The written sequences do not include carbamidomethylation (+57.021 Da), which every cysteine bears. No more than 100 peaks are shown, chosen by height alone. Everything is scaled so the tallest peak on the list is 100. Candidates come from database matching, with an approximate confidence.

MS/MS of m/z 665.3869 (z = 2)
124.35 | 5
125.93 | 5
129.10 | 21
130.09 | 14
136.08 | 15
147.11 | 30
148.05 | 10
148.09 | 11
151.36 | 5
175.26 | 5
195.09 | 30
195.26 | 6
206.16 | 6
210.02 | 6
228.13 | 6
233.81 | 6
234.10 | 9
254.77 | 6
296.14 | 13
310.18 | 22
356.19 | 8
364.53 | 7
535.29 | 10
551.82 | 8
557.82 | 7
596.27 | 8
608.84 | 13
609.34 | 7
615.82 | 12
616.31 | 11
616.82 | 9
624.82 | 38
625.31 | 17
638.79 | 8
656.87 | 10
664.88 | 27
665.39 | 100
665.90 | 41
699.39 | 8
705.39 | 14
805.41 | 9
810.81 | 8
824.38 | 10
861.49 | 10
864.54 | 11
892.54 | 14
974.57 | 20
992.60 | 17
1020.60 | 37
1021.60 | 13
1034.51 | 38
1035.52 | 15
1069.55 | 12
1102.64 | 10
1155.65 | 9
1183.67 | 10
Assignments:
* 147.11 = y1
* 310.18 = y2
* 705.39 = y6
* 861.49 = y7
* 974.57 = y8
* 1102.64 = y9
* 551.82 = y9++
* 608.84 = y10++
* 228.13 = b2
* 356.19 = b3
* 892.54 = b8
* 1020.60 = b9
* 1183.67 = b10
* 129.10 = y1-H2O
* 130.09 = y1-NH3
* 864.54 = a8
* 992.60 = a9
* 656.87 = precursor-NH3++
* 665.39 = precursor++
* 136.08 = imm. Y
* 609.34 = y10++ isotope
* 1021.60 = b9 isotope
Interpretation: LNQIRPGLQYK
Probability correct: 99%
Other contenders: none found
Theoretical neutral mass: 1328.7565 Da | Bond coverage: 8 of 10 | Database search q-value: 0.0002 | Protein: Spermatid perinuclear RNA-binding protein (STRBP, Q96SI9) | Protein positions: 395-405 | Organism: Homo sapiens | Observed mass: 1328.759 Da

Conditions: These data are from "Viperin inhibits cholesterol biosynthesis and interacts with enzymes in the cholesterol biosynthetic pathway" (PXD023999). Source species: Homo sapiens. The study asks how the antiviral protein viperin affects cholesterol biosynthesis and which proteins it binds. FLAG-tagged viperin or empty vector was expressed in HEK293T cells, and anti-FLAG immunoprecipitates were analysed by label-free proteomics in triplicate to define the viperin interactome. Recorded for this sample: strain: HEK293T; material: cells; genotype: 3x-FLAG-viperin overexpression; treatment: anti-FLAG pull-down; extract: anti-FLAG immunoprecipitation. Protein digestion was performed with trypsin. Acquisition: HCD on Orbitrap Fusion.